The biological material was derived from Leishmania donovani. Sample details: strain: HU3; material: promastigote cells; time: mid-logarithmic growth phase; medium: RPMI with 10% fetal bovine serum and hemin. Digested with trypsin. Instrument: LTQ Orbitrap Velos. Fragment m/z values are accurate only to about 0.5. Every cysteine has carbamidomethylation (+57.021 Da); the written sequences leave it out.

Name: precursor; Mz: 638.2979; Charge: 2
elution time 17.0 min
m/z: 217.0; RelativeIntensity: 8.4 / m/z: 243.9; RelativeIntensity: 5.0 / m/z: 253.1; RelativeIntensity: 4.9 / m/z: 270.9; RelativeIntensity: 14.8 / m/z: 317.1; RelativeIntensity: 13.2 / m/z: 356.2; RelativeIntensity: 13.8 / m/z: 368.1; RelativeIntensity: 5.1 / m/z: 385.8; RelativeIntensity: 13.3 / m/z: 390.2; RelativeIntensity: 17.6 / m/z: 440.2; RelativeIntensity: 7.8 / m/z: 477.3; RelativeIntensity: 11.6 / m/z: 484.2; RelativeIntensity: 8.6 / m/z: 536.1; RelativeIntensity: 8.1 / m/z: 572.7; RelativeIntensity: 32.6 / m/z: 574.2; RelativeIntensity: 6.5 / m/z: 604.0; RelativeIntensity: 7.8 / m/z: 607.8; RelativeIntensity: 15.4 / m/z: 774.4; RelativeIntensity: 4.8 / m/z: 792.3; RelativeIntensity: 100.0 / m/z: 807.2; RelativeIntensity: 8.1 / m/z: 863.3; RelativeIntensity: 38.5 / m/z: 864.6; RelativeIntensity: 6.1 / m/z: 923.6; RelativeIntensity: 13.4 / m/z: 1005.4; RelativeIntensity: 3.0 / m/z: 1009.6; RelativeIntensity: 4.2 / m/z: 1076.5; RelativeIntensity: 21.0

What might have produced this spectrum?
1. QAAAAAGSEEGADK | confident, 99%

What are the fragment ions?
{"y4": 390.2, "y7++": 368.1, "y8": 792.3, "y9": 863.3, "y11": 1005.4, "y12": 1076.5, "y13++": 574.2, "b3": 270.9, "b6": 484.2, "y8-H2O": 774.4, "b3-H2O": 253.1}